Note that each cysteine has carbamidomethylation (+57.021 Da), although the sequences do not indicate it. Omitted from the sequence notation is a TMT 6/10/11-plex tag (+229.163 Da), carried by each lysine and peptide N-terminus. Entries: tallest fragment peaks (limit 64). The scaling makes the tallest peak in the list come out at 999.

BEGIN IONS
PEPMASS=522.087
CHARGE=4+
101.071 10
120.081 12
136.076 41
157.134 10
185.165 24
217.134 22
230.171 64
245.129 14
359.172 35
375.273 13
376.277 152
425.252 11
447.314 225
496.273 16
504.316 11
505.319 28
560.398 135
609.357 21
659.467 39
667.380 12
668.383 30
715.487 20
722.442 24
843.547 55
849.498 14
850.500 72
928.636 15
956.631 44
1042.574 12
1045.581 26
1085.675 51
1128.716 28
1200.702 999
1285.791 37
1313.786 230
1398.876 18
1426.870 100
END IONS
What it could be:
1. QKQLEDILVLAK [99%]
Molecular formula: C87[13C]12H172N19[15N]3O25
Theoretical neutral mass: 2084.3178 Da
Intensity explained: 82%
Observed mass: 2084.319 Da
Interpreted peaks: 101.071 -> Q immonium, 230.171 -> whole tag, 376.277 -> y1, 447.314 -> y2, 560.398 -> y3, 659.467 -> y4, 715.487 -> b2, 843.547 -> b3, 928.636 -> a4, 956.631 -> b4, 1085.675 -> b5, 1200.702 -> b6, 1285.791 -> a7, 1313.786 -> b7, 1398.876 -> a8, 1426.870 -> b8

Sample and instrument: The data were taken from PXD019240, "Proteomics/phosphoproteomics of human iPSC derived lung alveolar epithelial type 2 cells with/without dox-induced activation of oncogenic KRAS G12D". Sample origin: Homo sapiens. Recorded for this sample: strain: iPSC line with NKX2-1 GFP and SFTPC tdTomato reporters; material: iPSC-derived alveolar epithelial type 2 cells; genotype: doxycycline-inducible KRAS G12D in AAVS1; extract: whole proteome; tmt mix: doxycycline vs vehicle. The protease here was trypsin. Spectrometer: Q Exactive HF-X. Charge deconvolution was applied to those fragments whose charge was readable.